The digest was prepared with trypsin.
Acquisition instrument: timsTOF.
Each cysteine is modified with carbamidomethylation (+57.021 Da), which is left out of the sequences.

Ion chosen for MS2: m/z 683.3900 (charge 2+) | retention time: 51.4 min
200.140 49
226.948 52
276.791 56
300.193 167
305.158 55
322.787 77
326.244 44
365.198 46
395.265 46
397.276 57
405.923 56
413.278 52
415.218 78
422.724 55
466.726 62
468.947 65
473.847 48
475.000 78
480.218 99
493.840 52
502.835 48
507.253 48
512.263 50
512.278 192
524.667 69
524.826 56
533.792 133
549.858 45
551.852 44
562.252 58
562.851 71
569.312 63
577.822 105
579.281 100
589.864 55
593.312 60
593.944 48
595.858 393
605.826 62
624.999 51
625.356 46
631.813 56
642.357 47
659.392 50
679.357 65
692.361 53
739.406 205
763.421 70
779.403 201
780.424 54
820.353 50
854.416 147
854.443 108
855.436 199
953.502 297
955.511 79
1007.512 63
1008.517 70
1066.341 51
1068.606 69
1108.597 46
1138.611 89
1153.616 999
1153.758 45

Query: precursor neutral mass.
Neutral mass = 2 × (m/z − 1.00728) = 1364.765 Da.

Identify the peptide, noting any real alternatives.
LVSIVDNLHVEK
How sure: firm, 99%

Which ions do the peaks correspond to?
y10	1153.616
y8	953.502
y6	739.406
y4	512.278
b3	300.193
y9^2	533.792
y7	854.443
DNLH internal	480.218
SIVD internal	415.218
b4	413.278
b4-18	395.265
y5	625.356

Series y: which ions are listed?
y4, y5, y6, y7, y8, y9 and y10.

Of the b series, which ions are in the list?
b3 and b4.

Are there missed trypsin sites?
None.